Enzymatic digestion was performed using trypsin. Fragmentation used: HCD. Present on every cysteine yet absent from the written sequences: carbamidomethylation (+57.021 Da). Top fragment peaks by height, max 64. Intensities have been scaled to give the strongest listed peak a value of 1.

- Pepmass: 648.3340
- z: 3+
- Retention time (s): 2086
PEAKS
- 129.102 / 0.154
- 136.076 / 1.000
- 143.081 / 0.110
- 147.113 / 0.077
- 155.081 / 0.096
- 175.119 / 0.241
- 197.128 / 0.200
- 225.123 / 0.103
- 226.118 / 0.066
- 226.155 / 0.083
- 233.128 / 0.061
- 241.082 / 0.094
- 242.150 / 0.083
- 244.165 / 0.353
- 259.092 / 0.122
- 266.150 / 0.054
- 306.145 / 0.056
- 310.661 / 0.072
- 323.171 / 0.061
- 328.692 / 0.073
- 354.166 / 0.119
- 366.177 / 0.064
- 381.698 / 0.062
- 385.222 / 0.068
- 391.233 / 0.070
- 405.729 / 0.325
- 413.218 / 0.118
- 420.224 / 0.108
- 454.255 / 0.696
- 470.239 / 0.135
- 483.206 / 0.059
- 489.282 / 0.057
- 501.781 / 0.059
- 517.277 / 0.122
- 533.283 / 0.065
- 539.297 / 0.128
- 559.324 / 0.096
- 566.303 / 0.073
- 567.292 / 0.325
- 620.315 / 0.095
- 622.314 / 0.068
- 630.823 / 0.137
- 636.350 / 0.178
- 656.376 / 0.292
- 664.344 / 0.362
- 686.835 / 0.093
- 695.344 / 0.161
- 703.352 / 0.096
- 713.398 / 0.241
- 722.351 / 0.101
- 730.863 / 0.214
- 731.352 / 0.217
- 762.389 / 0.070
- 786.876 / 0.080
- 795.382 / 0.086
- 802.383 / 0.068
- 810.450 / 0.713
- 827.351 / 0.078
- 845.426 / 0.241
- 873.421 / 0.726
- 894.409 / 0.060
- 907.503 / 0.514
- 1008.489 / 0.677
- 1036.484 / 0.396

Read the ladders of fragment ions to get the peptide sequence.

Charge 3+ and m/z 648.3340 put the neutral mass of the precursor at 1941.980 Da.

y series, C-terminal end first, starting from the mass of water plus a proton (19.018):
y1 147.113: +128.095 = K
y2 244.165: +97.052 = P
y3 391.233: +147.068 = F
y5 559.324: +168.091 = a gap consistent with A + P
y6 656.376: +97.052 = P
y7 713.398: +57.022 = G
y8 810.450: +97.052 = P
y9 907.503: +97.053 = P
Difference between MH+ and the last y ion: 1035.48 = residues left unassigned

With a proton (1.007) as the starting point, the b ladder from the N-terminus reads:
b2 143.081: +142.074 = a mass that would fit A + A
b3 306.145: +163.064 = Y
b5 533.283: +227.138 = a gap consistent with A + R, or L/I + N, or Q + V
b? 873.421: +340.138 = residues left unassigned
b? 1036.484: +163.063 = Y

These steps get as far as <gap 142.074>Y<gap 227.138><gap 340.138>YPPGP<gap 168.091>FPK, leaving the gaps open.

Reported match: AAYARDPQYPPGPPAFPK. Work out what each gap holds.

142.074 = AA (calculated 142.074)
227.138 = AR (calculated 227.138)
340.138 = DPQ (calculated 340.138)
168.091 = PA (calculated 168.090)
Calculated mass 1941.974 Da; observed 1941.980 Da.

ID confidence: almost certain, 99%
Fragment annotation: 147.113: y1, 244.165: y2, 391.233: y3, 559.324: y5, 656.376: y6, 328.692: y6 2+, 713.398: y7, 810.450: y8, 405.729: y8 2+, 907.503: y9, 454.255: y9 2+, 143.081: b2, 306.145: b3, 533.283: b5, 873.421: b8, 1036.484: b9, 129.102: y1-H2O, 226.155: y2-H2O, 845.426: a8, 1008.489: a9, 155.081: internal PG, 226.118: internal PQ, 266.150: internal PPA, 323.171: internal GPPA, 413.218: internal PPAF, 420.224: internal PGPPA, 517.277: internal PPGPPA, 567.292: internal PGPPAF, 136.076: immonium Y